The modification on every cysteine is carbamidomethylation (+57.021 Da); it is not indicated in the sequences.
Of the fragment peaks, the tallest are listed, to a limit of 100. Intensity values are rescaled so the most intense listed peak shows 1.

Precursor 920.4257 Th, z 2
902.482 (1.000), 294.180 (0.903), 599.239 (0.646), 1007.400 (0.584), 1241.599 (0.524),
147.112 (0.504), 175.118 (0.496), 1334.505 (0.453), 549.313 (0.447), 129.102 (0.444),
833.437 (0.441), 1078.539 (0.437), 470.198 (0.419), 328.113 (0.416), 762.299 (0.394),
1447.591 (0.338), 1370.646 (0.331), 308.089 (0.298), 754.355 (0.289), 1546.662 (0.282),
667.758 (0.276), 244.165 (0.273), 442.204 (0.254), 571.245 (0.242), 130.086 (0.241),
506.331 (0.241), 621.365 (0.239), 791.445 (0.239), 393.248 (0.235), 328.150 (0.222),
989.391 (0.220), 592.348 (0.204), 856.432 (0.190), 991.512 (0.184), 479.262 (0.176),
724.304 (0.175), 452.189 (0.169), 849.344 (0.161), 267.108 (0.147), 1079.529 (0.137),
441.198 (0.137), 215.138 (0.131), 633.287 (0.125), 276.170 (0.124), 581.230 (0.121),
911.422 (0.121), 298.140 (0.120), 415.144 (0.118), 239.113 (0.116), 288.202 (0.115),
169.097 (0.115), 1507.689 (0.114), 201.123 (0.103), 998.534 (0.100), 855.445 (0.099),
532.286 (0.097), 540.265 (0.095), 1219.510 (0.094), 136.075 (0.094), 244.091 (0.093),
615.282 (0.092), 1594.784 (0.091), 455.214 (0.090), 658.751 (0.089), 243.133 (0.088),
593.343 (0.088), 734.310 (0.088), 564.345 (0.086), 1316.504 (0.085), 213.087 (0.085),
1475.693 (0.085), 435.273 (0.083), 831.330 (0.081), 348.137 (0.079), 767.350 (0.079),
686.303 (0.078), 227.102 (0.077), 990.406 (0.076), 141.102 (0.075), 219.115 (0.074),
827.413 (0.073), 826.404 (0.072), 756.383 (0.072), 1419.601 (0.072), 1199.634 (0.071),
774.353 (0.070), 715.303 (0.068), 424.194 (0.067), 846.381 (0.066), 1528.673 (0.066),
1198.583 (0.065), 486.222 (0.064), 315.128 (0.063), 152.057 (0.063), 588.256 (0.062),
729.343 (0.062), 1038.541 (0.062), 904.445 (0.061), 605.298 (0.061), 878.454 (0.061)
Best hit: SGSTHEYSASPDDLVFK
P(correct): 0.99
Chemical formula: C80H118N20O30
Calculated mass: 1838.8323 Da
Backbone bonds with an ion: 11 of 16
Source protein: Carboxypeptidase E (cpe, Q6NSM5)
Order taken from the database: S1-T4, A9-S10, P11-D12
Peak labels:
- 294.180: y_2
- 599.239: b_6
- 1007.400: b_10
- 1241.599: y_11
- 147.112: y_1
- 1334.505: b_13
- 129.102: y_1-18
- 833.437: y_7
- 1078.539: y_10
- 470.198: b_5
- 328.113: internal PDD
- 762.299: b_7
- 1447.591: b_14
- 1370.646: y_12
- 754.355: y_13^2+
- 1546.662: b_15
- 667.758: b_13^2+
- 442.204: a_5
- 571.245: a_6
- 130.086: y_1-17
- 506.331: y_4
- 621.365: y_5
- 393.248: y_3
- 989.391: b_10-18
- 991.512: y_9
- 724.304: b_14^2+
- 452.189: b_5-18
- 849.344: b_8
- 267.108: internal HE
- 441.198: internal PDDL
- 276.170: y_2-18
- 581.230: b_6-18
- 911.422: precursor-18^2+
- 415.144: internal SPDD
- 239.113: internal TH
- 1507.689: y_13
- 540.265: internal PDDLV
- 136.075: imm(Y)
- 658.751: b_13-18^2+
- 734.310: a_7
- 1316.504: b_13-18
- 213.087: internal PD
- 831.330: b_8-18
- 1419.601: a_14
- 715.303: b_14-18^2+
- 315.128: b_4-18

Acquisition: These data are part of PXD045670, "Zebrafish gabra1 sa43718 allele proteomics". Source species: Danio rerio. Proteolysis: trypsin. Which instrument? Q Exactive.